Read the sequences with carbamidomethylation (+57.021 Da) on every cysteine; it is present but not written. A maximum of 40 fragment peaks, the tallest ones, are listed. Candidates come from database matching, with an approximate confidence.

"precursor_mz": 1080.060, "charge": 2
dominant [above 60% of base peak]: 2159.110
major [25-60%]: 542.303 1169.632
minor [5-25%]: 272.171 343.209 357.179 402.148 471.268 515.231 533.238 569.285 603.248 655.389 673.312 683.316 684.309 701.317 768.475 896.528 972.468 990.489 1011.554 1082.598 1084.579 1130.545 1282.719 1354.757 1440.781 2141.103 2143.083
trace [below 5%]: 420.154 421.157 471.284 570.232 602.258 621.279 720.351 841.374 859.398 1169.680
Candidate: MNSSISVSALSADQILAQAPR
Probability correct: 0.99
Formula: C90H155N27O32S; Intensity explained: 81%; Cleavages seen: 14 of 20; Source protein: TonB-dependent receptor SucA (CCNA_01194, A0A0H3C7C3); Location: 53-73; Protein's organism: Caulobacter vibrioides; Residues the ladder does not order: M1-S4, S6-V7, S8-A9, P20-R21
Explained peaks:
272.171,y2
343.209,y3
357.179,internal DQI
402.148,b4-H2O
420.154,b4
471.268,y4
515.231,b5-H2O
533.238,b5
542.303,y5
602.258,b6-H2O
603.248,b6-NH3
655.389,y6
701.317,b7-H2O
768.475,y7
859.398,b9-H2O
896.528,y8
972.468,b10-H2O
990.489,b10
1011.554,y9
1082.598,y10
1130.545,b12-H2O
1169.632,y11
1282.719,y12
1440.781,y14
2159.110,precursor

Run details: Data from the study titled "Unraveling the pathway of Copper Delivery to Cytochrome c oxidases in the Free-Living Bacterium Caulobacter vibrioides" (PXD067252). In terms of species, the sample is from Caulobacter vibrioides NA1000. Experimental condition: strain: NA1000; material: whole cells. Cleaved with trypsin. Spectra were acquired on timsTOF Pro.